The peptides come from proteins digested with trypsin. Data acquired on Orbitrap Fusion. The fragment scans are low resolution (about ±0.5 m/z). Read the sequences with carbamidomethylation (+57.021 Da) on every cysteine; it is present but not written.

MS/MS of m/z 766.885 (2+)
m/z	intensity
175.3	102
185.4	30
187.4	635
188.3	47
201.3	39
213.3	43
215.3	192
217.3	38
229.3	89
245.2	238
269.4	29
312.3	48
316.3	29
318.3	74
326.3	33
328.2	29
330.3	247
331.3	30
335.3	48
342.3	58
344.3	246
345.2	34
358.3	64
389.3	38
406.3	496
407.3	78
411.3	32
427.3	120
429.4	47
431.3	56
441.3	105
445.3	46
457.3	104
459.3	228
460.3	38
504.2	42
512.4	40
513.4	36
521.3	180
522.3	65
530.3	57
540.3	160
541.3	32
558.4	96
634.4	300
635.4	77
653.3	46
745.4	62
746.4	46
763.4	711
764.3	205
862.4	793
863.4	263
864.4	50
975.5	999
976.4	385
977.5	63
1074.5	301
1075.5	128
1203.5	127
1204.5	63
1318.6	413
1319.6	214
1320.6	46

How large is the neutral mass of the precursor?
Result 1531.755 Da; calc: (m/z − 1.00728) × 2.

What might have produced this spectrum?
TIDEVLVEIDACR (prob. 0.99)

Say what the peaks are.
* 175.3 = y1
* 187.4 = a2
* 215.3 = b2
* 312.3 = b3-H2O
* 318.3 = y2-NH3
* 330.3 = b3
* 335.3 = y2
* 389.3 = y3-NH3
* 406.3 = y3
* 407.3 = y3 iso1
* 431.3 = a4
* 441.3 = b4-H2O
* 459.3 = b4
* 460.3 = b4 iso1
* 504.2 = y4-NH3
* 521.3 = y4
* 522.3 = y4 iso1
* 530.3 = a5
* 540.3 = b5-H2O
* 541.3 = b5-H2O iso1
* 558.4 = b5
* 634.4 = y5
* 635.4 = y5 iso1
* 653.3 = b6-H2O
* 745.4 = y6-H2O
* 763.4 = y6
* 764.3 = y6 iso1
* 862.4 = y7
* 863.4 = y7 iso1
* 975.5 = y8
* 976.4 = y8 iso1
* 1074.5 = y9
* 1075.5 = y9 iso1
* 1203.5 = y10
* 1204.5 = y10 iso1
* 1318.6 = y11
* 1319.6 = y11 iso1